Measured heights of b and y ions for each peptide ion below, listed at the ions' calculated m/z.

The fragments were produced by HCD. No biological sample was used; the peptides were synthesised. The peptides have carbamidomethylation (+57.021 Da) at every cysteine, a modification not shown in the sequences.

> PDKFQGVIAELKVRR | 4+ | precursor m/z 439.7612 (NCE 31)
175.119 13 y1
213.087 1 b2
279.695 1 y4++
308.658 1 b5++
328.882 5 y8+++
336.237 10 y5++
337.169 3 b6++
341.182 3 b3
400.759 14 y6++
430.288 1 y3
436.277 74 y7++
492.819 100 y8++
515.319 4 y13+++
542.353 9 y9++
570.864 18 y10++
616.309 1 b5
634.893 2 y11++
673.330 15 b6
708.428 3 y12++
772.399 5 b7

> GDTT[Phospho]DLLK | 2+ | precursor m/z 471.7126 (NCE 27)
147.113 100 y1
173.056 46 b2
260.197 38 y2
274.103 10 b3
373.281 19 y3
385.688 37 y6++
443.202 11 y7++
488.308 30 y4
570.144 5 b5
669.322 14 y5
770.370 28 y6
796.312 6 b7

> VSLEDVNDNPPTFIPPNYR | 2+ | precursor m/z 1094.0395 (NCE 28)
175.119 1 y1
429.234 1 b4
544.261 4 b5
549.278 4 y4
601.322 4 y10++
643.330 2 b6
646.331 100 y5
759.415 6 y6
872.400 2 b8
906.483 2 y7
986.443 5 b9
1083.495 1 b10
1104.584 5 y9
1201.636 23 y10
1315.679 5 y11
1430.706 2 y12
1541.748 3 b14
1544.749 5 y13

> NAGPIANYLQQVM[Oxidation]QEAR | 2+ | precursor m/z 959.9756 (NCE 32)
175.119 32 y1
186.087 64 b2
243.109 25 b3
246.156 43 y2
340.162 18 b4
375.199 28 y3
453.246 25 b5
503.257 39 y4
524.283 15 b6
638.326 5 b7
650.293 66 y5
698.338 3 y11++
733.856 4 y12++
749.361 52 y6
801.389 11 b8
838.925 29 y14++
867.436 14 y15++
877.420 67 y7
914.473 5 b9
1005.478 100 y8
1042.532 2 b10
1118.562 96 y9
1170.590 3 b11
1269.659 2 b12
1281.626 49 y10
1395.669 82 y11
1466.706 66 y12
1579.790 7 y13
1676.842 9 y14
1733.864 5 y15

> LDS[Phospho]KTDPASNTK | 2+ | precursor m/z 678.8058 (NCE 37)
147.113 12 y1
229.118 3 b2
248.160 14 y2
362.203 8 y3
396.117 2 b3
449.235 15 y4
481.251 4 y9++
520.273 6 y5
617.325 100 y6
732.352 22 y7
740.286 2 b6
833.400 37 y8
961.495 4 y9
1128.493 2 y10